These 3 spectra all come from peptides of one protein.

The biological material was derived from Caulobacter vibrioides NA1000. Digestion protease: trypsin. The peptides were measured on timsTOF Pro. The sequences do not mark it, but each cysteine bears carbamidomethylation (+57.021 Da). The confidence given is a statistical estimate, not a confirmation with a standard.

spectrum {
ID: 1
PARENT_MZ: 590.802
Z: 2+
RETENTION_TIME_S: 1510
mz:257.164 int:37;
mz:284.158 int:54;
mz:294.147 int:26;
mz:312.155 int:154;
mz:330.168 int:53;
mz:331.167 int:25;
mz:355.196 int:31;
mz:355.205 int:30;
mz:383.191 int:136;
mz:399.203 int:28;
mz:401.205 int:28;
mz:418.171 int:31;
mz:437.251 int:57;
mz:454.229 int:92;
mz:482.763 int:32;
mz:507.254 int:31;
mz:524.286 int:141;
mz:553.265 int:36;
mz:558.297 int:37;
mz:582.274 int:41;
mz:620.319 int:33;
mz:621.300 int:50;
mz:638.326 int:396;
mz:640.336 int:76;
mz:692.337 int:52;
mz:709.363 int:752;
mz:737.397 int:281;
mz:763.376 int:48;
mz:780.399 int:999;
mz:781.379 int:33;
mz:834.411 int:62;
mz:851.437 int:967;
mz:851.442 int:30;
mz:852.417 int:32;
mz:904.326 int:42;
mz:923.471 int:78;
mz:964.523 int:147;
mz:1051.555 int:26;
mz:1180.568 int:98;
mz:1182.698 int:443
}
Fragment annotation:
ion	m/z
y2-NH3+	257.16
b3-H2O+	312.16
b3+	330.17
b4-H2O+	383.19
b4+	401.21
y3+	437.25
b5-H2O+	454.23
y9++	482.76
y4-NH3+	507.25
y4+	524.29
y5-H2O+	620.32
y5-NH3+	621.30
y5+	638.33
y6-NH3+	692.34
y6+	709.36
y7-NH3+	763.38
y7+	780.40
y8-NH3+	834.41
y8+	851.44
y9+	964.52
y10+	1051.56
Call: ESIAAANSYVR, probability 0.99

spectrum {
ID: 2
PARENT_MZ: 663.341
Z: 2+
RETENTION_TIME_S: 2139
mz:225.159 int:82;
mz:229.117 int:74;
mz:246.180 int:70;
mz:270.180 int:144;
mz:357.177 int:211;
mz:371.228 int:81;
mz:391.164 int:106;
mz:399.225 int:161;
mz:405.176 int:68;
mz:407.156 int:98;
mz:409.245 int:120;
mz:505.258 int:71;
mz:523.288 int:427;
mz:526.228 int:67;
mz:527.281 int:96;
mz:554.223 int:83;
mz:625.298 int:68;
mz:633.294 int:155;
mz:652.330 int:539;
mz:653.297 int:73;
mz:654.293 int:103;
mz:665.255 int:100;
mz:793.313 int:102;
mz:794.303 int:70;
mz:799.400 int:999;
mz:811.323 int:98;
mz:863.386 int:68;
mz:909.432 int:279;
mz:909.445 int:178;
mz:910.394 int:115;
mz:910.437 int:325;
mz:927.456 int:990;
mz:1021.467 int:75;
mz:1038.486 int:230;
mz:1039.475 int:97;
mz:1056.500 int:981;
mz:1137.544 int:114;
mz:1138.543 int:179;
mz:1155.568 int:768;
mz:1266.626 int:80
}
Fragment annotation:
ion	m/z
int(VE)	229.12
y2+	246.18
b3+	270.18
int(VEQ)	357.18
a4+	371.23
int(FEN)	391.16
b4+	399.23
int(EQF)	405.18
int(ENY)	407.16
y3+	409.25
y4+	523.29
b5+	527.28
int(FENY)	554.22
y5+	652.33
y6+	799.40
y7-H2O+	909.45
y7-NH3+	910.44
y7+	927.46
y8-H2O+	1038.49
y8-NH3+	1039.48
y8+	1056.50
y9-NH3+	1138.54
y9+	1155.57
Call: AVVEQFENYVK, probability 0.99

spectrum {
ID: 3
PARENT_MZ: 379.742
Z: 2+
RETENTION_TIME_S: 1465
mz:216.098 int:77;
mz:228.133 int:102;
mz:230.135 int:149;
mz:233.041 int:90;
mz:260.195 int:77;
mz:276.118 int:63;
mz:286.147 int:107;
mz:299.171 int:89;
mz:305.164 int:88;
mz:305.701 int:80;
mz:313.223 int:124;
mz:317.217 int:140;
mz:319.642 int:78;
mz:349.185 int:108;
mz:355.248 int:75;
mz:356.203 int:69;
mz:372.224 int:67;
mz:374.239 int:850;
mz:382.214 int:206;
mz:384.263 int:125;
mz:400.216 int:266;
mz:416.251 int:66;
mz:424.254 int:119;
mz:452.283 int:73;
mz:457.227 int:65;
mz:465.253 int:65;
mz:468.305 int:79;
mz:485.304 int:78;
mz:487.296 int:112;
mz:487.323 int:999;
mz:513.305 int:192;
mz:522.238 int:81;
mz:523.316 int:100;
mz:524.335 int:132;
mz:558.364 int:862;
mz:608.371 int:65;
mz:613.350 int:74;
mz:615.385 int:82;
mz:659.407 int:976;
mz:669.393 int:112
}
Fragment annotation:
ion	m/z
int(IGG)	228.13
y2+	260.20
int(AIGG)	299.17
y3+	317.22
y4+	374.24
b5-H2O+	424.25
y5+	487.32
y6+	558.36
y7+	659.41
Call: VTAIGGLK, probability 0.99

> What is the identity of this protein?
Lon protease (lon, B8GX12).

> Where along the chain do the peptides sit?
AVVEQFENYVK (129-139), ESIAAANSYVR (631-641), VTAIGGLK (708-715).

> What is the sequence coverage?
4% coverage, from 30 of 799 residues.